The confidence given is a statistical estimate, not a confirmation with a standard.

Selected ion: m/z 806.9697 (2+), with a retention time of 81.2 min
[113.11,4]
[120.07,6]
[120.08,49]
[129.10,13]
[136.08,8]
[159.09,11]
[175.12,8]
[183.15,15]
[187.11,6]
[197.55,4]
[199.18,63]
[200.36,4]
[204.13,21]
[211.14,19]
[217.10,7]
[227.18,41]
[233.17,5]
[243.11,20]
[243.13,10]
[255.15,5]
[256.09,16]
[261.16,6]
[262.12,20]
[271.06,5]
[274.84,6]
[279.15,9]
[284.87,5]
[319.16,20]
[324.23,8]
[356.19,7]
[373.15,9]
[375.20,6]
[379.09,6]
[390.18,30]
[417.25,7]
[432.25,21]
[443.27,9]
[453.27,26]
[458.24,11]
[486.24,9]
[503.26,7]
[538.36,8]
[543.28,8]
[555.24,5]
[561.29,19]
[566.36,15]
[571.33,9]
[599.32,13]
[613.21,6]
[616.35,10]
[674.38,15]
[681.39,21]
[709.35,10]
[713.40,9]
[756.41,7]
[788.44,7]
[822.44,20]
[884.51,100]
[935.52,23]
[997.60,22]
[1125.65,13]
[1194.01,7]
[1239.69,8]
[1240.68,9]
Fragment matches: 204.13 (y2), 319.16 (y3), 432.25 (y4), 561.29 (y5), 674.38 (y6), 884.51 (y8), 997.60 (y9), 1125.65 (y10), 1239.69 (y11), 227.18 (b2), 616.35 (b5), 129.10 (y1-H2O), 187.11 (y2-NH3), 543.28 (y5-H2O), 599.32 (b5-NH3), 199.18 (a2), 183.15 (internal LP-CO), 211.14 (internal LP), 233.17 (internal LF-CO), 243.11 (internal NQ), 243.13 (internal LE), 261.16 (internal LF), 262.12 (internal FN), 324.23 (internal LPL), 356.19 (internal NQL), 375.20 (internal LFN), 390.18 (internal FNQ), 453.27 (internal PLLE), 503.26 (internal LFNQ), 566.36 (internal PLLEI), 681.39 (internal PLLEID), 120.08 (Imm-F)
Proposed sequence: LLFNQLPLLEIDGK
Certainty: confident
Mods: none
Chemical formula: C76H125N17O21
Calculated mass: 1611.9236 Da
Backbone bonds with an ion: 10 of 13
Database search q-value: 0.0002
Source protein: Glutathione transferase (RRG08_027082, A0AAE1CPN6)
Measured neutral mass: 1611.925 Da
Residues whose order the peaks leave open: P7-L8, G13-K14

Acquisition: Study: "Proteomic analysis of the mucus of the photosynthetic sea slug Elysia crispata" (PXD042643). The sample under study is from Elysia crispata. Mucus extracted in Tris/urea/SDS buffer, reduced, alkylated, acetone-precipitated; SDS-PAGE, in-gel trypsin digestion; nanoLC (EASY-Spray C18, 120 min gradient) on Q Exactive Orbitrap MS/MS. Sample conditions: material: mucus; time: adult. Enzymatic digestion was performed using trypsin. Mass spectrometer Q Exactive, fragmentation HCD.